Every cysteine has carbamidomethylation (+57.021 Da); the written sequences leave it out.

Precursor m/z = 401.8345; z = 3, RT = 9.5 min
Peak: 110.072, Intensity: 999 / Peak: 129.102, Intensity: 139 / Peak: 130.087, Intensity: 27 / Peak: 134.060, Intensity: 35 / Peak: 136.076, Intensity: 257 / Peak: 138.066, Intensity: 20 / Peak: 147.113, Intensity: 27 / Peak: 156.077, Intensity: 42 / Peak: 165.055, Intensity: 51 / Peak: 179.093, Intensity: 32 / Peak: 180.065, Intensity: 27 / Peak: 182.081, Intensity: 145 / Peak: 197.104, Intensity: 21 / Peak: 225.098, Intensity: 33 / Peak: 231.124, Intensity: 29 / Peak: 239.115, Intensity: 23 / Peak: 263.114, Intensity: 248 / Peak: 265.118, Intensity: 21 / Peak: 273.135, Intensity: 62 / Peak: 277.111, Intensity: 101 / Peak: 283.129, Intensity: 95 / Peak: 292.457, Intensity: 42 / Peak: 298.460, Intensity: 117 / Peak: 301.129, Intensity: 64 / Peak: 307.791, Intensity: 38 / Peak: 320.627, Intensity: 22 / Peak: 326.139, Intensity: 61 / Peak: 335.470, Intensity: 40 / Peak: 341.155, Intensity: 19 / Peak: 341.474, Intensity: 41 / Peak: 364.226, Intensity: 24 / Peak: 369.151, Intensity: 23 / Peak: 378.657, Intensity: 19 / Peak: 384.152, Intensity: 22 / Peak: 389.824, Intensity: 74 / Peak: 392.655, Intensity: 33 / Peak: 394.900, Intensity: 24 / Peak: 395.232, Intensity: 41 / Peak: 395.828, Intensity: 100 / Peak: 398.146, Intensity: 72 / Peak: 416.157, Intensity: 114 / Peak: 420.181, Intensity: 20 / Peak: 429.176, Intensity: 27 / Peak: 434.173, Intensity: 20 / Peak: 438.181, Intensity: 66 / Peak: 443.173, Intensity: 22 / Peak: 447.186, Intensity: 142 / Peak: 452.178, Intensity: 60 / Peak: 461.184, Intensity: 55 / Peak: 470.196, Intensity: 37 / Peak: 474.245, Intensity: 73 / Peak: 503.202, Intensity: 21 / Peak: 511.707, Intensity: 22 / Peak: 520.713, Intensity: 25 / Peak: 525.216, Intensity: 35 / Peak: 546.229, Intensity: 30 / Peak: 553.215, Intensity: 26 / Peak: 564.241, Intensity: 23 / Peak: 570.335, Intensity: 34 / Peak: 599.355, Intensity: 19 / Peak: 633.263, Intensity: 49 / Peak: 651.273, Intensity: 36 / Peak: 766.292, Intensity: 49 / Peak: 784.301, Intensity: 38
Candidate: HYN[Deamidated]HSGSHTY
Match confidence: 0.99
Calculated mass: 1202.4741 Da | Intensity explained: 61% | Backbone bonds with an ion: 7 of 9 | From protein: Major histocompatibility complex class I-related protein 1 (MR1, Q95460) | Protein positions: 105-114 | Residues whose order the peaks leave open: H1-Y2, G6-S7
Identified fragments: y1 = 182.081, y2 = 283.129, y5 = 564.241, y6 = 651.273, y6++ = 326.139, y8++ = 452.178, b2 = 301.129, b3 = 416.157, b4 = 553.215, b4++ = 277.111, b5++ = 320.627, b7 = 784.301, b7++ = 392.655, b8++ = 461.184, b9++ = 511.707, y2-H2O = 265.118, y5-H2O = 546.229, y6-H2O = 633.263, y8-H2O++ = 443.173, b3-H2O = 398.146, b7-H2O = 766.292, a2 = 273.135, precursor-H2O+++ = 395.828, internal HS-CO = 197.104, internal HS = 225.098, internal HT = 239.115, internal HSGS = 369.151, imm. H = 110.072, imm. Y = 136.076

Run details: The sample material stems from Homo sapiens. Conditions of this sample: material: cells; extract: HLA class I bound peptides (immunoprecipitation); method: Q Exactive. The technique used to fragment the peptides was HCD.